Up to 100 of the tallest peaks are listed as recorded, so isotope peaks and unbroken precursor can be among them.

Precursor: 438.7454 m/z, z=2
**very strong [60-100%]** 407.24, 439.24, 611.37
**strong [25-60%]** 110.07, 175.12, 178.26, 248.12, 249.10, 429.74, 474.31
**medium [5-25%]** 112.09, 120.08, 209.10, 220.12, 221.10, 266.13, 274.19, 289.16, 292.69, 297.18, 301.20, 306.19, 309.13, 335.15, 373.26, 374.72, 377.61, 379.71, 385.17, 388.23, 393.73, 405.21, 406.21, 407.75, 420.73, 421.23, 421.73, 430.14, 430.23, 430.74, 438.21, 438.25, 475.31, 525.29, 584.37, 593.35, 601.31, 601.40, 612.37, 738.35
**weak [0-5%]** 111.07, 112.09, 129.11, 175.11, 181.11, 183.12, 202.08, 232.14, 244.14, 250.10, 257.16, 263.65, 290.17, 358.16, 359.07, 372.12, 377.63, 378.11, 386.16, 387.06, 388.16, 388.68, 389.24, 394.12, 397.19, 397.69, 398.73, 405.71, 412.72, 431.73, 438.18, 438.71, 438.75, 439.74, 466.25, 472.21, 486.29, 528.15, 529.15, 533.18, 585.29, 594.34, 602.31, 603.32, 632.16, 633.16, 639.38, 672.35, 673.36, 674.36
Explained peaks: 110.07: imm(H), 111.07: imm(H)+i, 112.09: imm(R-NH3), 175.12: y1, 248.12: b2-H2O, 249.10: b2-NH3, 250.10: b2-NH3+i, 257.16: y2-NH3, 266.13: b2, 274.19: y2, 297.18: y5-H2O(2+), 306.19: y5(2+), 373.26: y3, 374.72: y6(2+), 385.17: b3-H2O, 386.16: b3-NH3, 429.74: precursor-H2O(2+), 430.23: precursor-NH3(2+), 430.74: precursor-NH3(2+)+i, 474.31: y4, 475.31: y4+i, 585.29: b5-H2O, 593.35: y5-H2O, 594.34: y5-NH3, 611.37: y5, 612.37: y5+i
Suggested sequence: QHHTVVR (firm)
Modifications: none
Formula: C37H61N15O10
Calculated mass: 875.4726 Da
Precursor mass error: +4.2 ppm
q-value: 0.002
Protein: Large ribosomal subunit protein bL21 (rplU, Q2K2Y1)
Order taken from the database: none

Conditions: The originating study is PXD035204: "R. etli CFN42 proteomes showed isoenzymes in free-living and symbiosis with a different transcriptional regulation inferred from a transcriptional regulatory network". Material from Rhizobium etli CFN 42 was analysed. Cells lysed in urea/CHAPS, reduced, alkylated with IAA, ethanol-precipitated, lysines chemically acetylated, trypsin-digested, SDC removed; nano-LC-MS/MS on Orbitrap, MaxQuant label-free identification. Sample details: strain: CFN42; material: bacteroids from root nodules; setting: symbiosis with Phaseolus vulgaris; time: 18 days post-inoculation. enzyme=trypsin. Acquisition: HCD on LTQ.